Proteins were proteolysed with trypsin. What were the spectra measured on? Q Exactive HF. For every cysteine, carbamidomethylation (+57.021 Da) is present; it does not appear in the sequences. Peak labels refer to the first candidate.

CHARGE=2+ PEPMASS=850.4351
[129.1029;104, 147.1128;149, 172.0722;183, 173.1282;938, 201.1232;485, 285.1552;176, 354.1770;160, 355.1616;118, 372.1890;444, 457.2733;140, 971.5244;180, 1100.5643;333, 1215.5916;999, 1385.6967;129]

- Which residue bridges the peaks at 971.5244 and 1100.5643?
  Peak-to-peak difference 129.0399; matches glutamate (E), residue mass 129.0426.

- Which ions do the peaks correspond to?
  147.1128 y1
971.5244 y8
1100.5643 y9
1215.5916 y10
1385.6967 y12
201.1232 b2
372.1890 b4
129.1029 y1-18
354.1770 b4-18
355.1616 b4-17
173.1282 a2
172.0722 NG internal
285.1552 LNG internal

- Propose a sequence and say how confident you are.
  SLNGIDEENNRPTLK
Reliability: 0.99

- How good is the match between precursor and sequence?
  The calculated m/z comes out at 850.4341, for an error of +1.2 ppm.

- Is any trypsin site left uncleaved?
  The peptide contains none.

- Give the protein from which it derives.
  30S ribosomal protein S9 (rpsI, A0ACD4B938, Microbacterium maritypicum), residues 116 to 130.

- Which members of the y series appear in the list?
  y1, y8, y9, y10 and y12.